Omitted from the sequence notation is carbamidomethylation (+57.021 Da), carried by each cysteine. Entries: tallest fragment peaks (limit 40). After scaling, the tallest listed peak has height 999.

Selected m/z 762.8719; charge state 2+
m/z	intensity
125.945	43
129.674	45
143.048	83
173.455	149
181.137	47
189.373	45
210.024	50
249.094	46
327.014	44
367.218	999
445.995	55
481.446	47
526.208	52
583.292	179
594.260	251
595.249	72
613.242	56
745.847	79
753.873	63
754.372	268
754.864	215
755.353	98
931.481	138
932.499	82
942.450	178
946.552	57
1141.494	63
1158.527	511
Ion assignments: y1 at 181.137 | y2 at 367.218 | y4 at 583.292 | b5 at 594.260 | parent-H2O(2+) at 753.873 | y7 at 931.481 | b8 at 942.450 | b10-NH3 at 1141.494 | b10 at 1158.527
Peptide call: NR(+6)DSDK(+4)TDTDWR(+6)
Estimated confidence: favoured, 75%
Observed mass: 1523.729 Da

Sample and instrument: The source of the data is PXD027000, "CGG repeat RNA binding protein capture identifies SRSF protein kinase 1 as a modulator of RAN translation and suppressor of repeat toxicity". Organism: Homo sapiens. Sample details: strain: HEK293T; material: cells; extract: FLAG pull-down of PP7-tagged RNA. The protease here was trypsin. MS/MS on Orbitrap Fusion, fragmentation by HCD.